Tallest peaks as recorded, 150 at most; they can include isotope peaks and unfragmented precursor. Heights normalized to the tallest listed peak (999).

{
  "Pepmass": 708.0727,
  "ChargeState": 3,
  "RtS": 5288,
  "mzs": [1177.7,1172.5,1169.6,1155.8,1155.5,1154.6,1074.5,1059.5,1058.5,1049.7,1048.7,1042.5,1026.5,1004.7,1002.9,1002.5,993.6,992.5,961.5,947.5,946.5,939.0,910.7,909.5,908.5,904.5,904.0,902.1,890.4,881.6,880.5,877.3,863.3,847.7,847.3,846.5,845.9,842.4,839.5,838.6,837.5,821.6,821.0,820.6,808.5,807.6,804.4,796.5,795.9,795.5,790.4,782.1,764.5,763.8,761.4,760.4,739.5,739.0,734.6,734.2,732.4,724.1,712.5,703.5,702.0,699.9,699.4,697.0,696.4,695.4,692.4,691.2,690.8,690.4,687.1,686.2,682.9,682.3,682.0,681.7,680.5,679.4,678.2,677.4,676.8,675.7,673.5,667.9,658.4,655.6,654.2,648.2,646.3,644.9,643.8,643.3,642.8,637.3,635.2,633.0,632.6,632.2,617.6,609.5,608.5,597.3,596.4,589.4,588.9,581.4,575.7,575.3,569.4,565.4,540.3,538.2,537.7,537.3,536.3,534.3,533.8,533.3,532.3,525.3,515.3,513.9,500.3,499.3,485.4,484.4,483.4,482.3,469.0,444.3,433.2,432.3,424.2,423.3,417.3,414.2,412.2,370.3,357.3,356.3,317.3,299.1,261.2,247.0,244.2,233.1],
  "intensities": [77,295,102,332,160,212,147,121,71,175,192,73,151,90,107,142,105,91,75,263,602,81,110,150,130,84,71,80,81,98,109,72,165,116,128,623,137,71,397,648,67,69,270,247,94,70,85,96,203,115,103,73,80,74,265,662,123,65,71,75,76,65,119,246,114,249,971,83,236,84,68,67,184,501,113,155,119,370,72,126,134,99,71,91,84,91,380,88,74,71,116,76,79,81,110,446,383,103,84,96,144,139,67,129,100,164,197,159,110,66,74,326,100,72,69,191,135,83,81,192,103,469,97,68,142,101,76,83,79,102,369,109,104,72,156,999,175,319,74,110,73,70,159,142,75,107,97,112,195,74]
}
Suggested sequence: KVAAILLEPLQGEGGITPSTK
Reliability: 0.99
Competing matches: nothing close
Modified residues: none; Formula: C95H164N24O30; Calculated monoisotopic mass: 2121.2045 Da; Precursor error: -3.9 ppm; Matched intensity: 31%; Cleavages seen: 12 of 20; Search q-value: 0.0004; Precursor neutral mass: 2121.196 Da
Ions assigned: y4 (432.3), y5 (533.3), y7 (703.5), y8 (760.4), y10 (946.5), y11 (1074.5), y13^2+ (643.3), b4 (370.3), b5 (483.4), b6 (596.4), b8 (838.6), b10 (1048.7), b11^2+ (588.9), b12^2+ (617.6), b13^2+ (682.3), b15^2+ (739.0), b16^2+ (795.5), y4-18 (414.2), y5-18 (515.3), b8-18 or y16^2+ (820.6), y4 13C (433.2), b5 13C (484.4), y8 13C (761.4), b8 13C (839.5), y10 13C (947.5)

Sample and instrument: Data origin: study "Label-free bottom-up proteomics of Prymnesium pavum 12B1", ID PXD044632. Taxon: Prymnesium parvum. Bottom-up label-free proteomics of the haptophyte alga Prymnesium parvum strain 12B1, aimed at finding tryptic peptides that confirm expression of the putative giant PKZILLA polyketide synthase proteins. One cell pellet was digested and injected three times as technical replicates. Experimental condition: strain: 12B1; material: lyophilized cell pellet; extract: tryptic peptides (urea/SDS lysate). The enzyme used for digestion was trypsin. The fragmentation method was CID, and the measurements were made on Orbitrap Fusion. Low-resolution MS/MS; allow 0.5 m/z on fragment masses.